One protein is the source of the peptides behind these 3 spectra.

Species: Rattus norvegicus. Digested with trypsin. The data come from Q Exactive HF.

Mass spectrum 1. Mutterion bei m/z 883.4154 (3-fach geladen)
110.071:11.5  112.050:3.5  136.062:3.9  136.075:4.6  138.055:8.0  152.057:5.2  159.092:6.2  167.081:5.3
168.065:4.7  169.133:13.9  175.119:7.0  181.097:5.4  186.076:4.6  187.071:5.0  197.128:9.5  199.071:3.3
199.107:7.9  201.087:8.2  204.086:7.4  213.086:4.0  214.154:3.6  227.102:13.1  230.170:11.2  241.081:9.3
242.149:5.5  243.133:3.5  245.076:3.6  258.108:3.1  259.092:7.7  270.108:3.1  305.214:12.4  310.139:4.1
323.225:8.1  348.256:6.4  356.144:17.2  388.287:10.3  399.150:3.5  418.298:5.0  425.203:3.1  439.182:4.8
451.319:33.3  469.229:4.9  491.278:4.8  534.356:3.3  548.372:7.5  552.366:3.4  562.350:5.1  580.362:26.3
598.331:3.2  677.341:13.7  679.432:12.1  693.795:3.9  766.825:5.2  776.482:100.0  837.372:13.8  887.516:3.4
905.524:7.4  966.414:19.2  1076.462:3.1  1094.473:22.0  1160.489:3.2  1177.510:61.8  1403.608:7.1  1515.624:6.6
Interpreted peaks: y1 +K(tmtpro) 451.32; y2 +E 580.36; y3 +V 679.43; y4 +P 776.48; y5 +E 905.52; b2 +(tmtpro)-GE 491.28; b4 +GE 677.34; b5 +C(cam) 837.37; b6 +E 966.41; b7 +Q 1094.47; y2-H2O 562.35; y5-H2O 887.52; b7-H2O 1076.46; b8-H3PO4 1177.51; b10-H3PO4 1403.61; internal PV-CO 169.13; internal EG 187.07; internal PV 197.13; internal PE-CO 199.11; internal PE 227.10; internal EE-H2O 241.08; internal EL 243.13; internal EQ 258.11; internal EE 259.09; internal PEE 356.14; internal PEEL 469.23; cleaved tag 305.21
Best hit: (tmtpro)-GEGEC(cam)EQT(ph)PEELEPVEK(tmtpro)
Certainty: 0.99
Alternative assignments: nothing close

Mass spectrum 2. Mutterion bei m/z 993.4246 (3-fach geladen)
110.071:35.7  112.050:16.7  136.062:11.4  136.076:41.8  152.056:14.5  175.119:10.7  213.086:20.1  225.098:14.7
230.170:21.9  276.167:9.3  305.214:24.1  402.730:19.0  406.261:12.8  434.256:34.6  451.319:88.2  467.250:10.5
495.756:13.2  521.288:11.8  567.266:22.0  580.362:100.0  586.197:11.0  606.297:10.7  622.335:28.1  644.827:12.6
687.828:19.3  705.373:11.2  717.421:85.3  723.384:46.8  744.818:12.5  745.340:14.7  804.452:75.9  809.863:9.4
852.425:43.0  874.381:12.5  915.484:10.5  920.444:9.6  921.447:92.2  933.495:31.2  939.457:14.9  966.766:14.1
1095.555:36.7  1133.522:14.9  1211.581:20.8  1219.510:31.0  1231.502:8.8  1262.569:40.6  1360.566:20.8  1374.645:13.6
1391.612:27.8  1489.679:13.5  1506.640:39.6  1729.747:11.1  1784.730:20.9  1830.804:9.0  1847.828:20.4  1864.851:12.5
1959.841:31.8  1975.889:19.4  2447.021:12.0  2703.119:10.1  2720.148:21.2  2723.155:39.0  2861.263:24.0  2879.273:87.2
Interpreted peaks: y1 +K(tmtpro) 451.32; y2 +E 580.36; y3 +H 717.42; y4 +S 804.45; y4²⁺ 402.73; y5 +E 933.50; y5²⁺ 467.25; y7 +DY 1211.58; y7²⁺ 606.30; y8 +Y 1374.65; y8²⁺ 687.83; y9 +D 1489.68; y9²⁺ 745.34; y10²⁺ +E 809.86; y11²⁺ +E 874.38; y13 +PD 1959.84; b1 +(tmtpro)-E 434.26; b2 +S 521.29; b3 +T 622.34; b4 +T 723.38; b5 +E 852.43; b8 +S(ph)PD 1231.50; y5-H2O 915.48; y11-H2O 1729.75; y18-H3PO4 2447.02; b4-H2O 705.37; b6-H3PO4 921.45; b8-H3PO4 1133.52; b9-H3PO4 1262.57; b10-H3PO4 1391.61; b11-H3PO4 1506.64; b13-H3PO4 1784.73; a1 406.26; internal PD 213.09; internal SH 225.10; internal PDEED 586.20; immonium H 110.07; immonium Y 136.08; cleaved tag 305.21
Best hit: (tmtpro)-ESTTES(ph)PDEEDYDYESHEK(tmtpro)
Certainty: 0.99
Alternative assignments: nothing close

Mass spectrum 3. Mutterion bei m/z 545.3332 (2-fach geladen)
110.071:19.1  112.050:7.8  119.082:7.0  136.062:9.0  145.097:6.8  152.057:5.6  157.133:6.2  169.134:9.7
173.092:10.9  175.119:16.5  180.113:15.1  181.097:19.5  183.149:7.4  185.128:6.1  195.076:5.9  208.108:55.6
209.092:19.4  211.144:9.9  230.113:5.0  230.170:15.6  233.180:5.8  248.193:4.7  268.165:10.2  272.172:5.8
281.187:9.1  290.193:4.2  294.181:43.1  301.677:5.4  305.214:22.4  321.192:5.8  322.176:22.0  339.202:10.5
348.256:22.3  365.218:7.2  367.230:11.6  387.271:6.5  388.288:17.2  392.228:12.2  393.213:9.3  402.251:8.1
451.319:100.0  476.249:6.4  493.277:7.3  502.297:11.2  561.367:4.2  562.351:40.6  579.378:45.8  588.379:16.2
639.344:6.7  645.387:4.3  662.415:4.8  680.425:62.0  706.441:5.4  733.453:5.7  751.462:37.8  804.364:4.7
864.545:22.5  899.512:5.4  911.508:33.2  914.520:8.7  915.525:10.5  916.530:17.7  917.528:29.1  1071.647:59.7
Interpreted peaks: y1 +K(tmtpro) 451.32; y2 +Q 579.38; y3 +T 680.43; y4 +A 751.46; y5 +L 864.55; b3 +QPL 339.20; b6 +ATQ 639.34; y2-H2O 561.37; y2-NH3 562.35; y3-H2O 662.42; y4-H2O 733.45; y4-H2O²⁺ 367.23; b2-H2O 208.11; b2-NH3 209.09; b3-H2O 321.19; b3-NH3 322.18; b4-H2O 392.23; b4-NH3 393.21; b5-H2O 493.28; internal AT-CO 145.10; internal LA-CO 157.13; internal AT 173.09; internal PL-CO 183.15; internal LA 185.13; internal PL 211.14; internal TQ 230.11; cleaved tag 305.21
Best hit: QPLATQK(tmtpro)
Certainty: 0.99
Alternative assignments: nothing close

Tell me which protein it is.
Microtubule-associated protein 1B (Map1b, P15205).